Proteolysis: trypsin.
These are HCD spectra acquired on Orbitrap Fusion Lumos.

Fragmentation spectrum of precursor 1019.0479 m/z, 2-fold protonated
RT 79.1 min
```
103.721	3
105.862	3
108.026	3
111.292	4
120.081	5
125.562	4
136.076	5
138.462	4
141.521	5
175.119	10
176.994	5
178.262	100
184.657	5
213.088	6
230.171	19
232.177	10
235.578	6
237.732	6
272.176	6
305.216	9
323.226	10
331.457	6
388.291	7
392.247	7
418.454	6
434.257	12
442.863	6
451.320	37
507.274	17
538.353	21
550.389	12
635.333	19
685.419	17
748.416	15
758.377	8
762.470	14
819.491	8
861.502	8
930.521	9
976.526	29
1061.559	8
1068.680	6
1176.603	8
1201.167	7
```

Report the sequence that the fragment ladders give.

For precursor m/z 1019.0479 and charge 2+: neutral mass 2036.081 Da.

y series, read from the C-terminus, beginning at water plus a proton (19.018):
y1 451.320: +432.302 = K(+304.21)
y2 538.353: +87.033 = S
y3 685.419: +147.066 = F
y 930.521: +245.102 = a gap that may be M + N (this step gives no order)
y 1061.559: +131.038 = M
From the last y ion to the whole peptide (MH+): 975.53 = an unread stretch

From the N-terminus, the b series, with one proton (1.007) as its origin:
b1 392.247: +391.240 = S with the terminal +304.21
b2 507.274: +115.027 = D
b3 635.333: +128.059 = Q
b4 748.416: +113.083 = L/I
b5 861.502: +113.086 = L/I
b6 976.526: +115.024 = D

Combined: (tmtpro)-SDQLLDM{245.102}FSK(tmtpro). These steps give only the mass of each gap. Mass does not tell L from I, so L stands for either.

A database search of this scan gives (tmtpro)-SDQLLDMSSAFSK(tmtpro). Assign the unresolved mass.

Gap 245.102 -> SSA (245.101)
The whole peptide comes to 2036.075 Da, against 2036.081 measured.

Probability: 0.99
Fragment annotation:
120.081,imm F
305.216,intact tag
392.247,b1
451.320,y1
507.274,b2
538.353,y2
635.333,b3
685.419,y3
748.416,b4
861.502,b5
930.521,y6
976.526,b6
1061.559,y7